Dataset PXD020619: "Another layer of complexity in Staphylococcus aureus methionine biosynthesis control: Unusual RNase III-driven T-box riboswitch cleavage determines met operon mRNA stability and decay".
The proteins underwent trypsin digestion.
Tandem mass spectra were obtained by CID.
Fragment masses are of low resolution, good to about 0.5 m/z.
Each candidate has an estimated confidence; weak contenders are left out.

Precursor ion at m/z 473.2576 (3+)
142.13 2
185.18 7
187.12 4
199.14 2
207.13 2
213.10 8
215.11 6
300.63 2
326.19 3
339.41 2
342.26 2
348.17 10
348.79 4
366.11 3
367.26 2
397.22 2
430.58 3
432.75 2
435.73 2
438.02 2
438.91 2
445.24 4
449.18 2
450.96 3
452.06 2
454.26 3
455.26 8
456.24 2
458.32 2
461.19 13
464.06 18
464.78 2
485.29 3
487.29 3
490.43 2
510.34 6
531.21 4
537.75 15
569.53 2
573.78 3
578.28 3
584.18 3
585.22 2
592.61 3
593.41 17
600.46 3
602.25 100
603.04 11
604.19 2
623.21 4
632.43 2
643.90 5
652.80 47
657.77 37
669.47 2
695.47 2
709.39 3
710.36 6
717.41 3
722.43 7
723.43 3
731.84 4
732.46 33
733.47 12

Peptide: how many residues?
12 amino acid residues.

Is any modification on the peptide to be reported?
Yes, as follows: a heavy SILAC label on K9 and a heavy SILAC label on K12.

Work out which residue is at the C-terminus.
That is lysine (K).

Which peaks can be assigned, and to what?
y5+ = 600.46 | y8++ +LEM = 487.29 | y9++ +T = 537.75 | y10++ +E = 602.25 | y11++ +T = 652.80 | b2+ +LT = 215.11 | b4+ +ET = 445.24 | y4-H2O+ = 485.29 | y10-H2O++ = 593.41 | b3-H2O+ = 326.19 | a2+ = 187.12

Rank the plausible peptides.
{"LTETLEMPK(+8)PDK(+8)": "99%"}

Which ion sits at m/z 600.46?
Peak m/z 600.46 -> y5+: the last 5 residues (PKPDK), charge 1+.